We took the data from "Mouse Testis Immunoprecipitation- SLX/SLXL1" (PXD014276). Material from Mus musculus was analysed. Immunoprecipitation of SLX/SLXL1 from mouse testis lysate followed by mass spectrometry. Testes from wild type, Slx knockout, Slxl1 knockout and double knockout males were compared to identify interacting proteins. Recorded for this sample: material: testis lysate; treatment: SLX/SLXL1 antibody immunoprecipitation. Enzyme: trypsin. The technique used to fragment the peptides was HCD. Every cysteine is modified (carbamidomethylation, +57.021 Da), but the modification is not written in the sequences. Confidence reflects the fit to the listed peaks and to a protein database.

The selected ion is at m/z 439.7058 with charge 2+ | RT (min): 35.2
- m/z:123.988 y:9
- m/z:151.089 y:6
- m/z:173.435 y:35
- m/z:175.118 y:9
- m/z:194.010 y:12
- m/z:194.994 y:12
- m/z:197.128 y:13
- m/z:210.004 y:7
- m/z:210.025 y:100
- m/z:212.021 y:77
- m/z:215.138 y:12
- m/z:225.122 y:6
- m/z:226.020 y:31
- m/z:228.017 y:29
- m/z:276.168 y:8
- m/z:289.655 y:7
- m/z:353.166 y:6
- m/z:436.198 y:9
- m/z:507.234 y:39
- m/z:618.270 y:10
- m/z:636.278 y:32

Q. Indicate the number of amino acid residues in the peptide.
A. Peptide length = 7 residues.

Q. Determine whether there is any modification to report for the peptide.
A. Negative.

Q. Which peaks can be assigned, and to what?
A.
| m/z | ion |
|---|---|
| 175.12 | y1 |
| 276.17 | y2 |
| 436.20 | y3 |
| 507.23 | y4 |
| 636.28 | y5 |
| 618.27 | y5-H2O |
| 225.12 | b2-H2O |
| 215.14 | a2 |

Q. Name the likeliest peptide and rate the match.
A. {"ELEACTR": "99%"}